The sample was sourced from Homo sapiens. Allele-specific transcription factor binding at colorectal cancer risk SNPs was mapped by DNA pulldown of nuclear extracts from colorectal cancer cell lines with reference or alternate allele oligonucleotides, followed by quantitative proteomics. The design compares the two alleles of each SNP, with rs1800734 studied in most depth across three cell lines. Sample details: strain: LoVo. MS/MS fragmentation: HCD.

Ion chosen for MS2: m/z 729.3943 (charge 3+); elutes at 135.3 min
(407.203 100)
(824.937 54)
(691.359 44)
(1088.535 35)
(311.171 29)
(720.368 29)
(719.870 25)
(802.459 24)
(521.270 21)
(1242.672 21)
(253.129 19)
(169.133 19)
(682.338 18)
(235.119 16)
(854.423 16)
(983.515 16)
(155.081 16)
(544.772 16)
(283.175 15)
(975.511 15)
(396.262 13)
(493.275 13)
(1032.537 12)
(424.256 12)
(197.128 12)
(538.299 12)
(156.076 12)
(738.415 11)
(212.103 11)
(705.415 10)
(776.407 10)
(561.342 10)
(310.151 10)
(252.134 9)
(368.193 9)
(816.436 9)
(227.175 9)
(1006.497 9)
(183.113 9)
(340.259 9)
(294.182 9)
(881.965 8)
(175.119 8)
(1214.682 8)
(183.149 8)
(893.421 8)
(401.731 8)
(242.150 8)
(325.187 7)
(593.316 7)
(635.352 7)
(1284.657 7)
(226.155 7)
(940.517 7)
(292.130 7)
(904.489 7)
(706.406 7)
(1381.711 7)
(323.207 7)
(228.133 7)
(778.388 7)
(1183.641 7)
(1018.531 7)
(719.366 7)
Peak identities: 156.076: y1; 253.129: y2; 310.151: y3; 407.203: y4; 854.423: y9; 1088.535: y11; 544.772: y11++; 1284.657: y13; 1381.711: y14; 691.359: y14++; 719.870: y15++; 776.407: y16++; 824.937: y17++; 881.965: y18++; 228.133: b3; 325.187: b4; 424.256: b5; 538.299: b6; 635.352: b7; 235.119: y2-H2O; 521.270: b6-NH3; 396.262: a5; 155.081: internal GP; 169.133: internal PV-CO; 197.128: internal PV; 212.103: internal NP; 252.134: internal GPP; 294.182: internal PPV; 311.171: internal PVN; 368.193: internal GPVN; 561.342: internal PLGPPV; 720.368: y15++ iso1
Candidate peptides:
1. IGGPVNPLGPPVPHGPHGVPGPH	firm
Modifications: none
Error: +3.0 ppm
Backbone bonds with an ion: 14 of 22
Protein: Far upstream element-binding protein 1 (FUBP1, Q96AE4)
Neutral mass: 2185.161 Da
Order taken from the database: I1-G3, P11-V12, P13-H14, G15-V19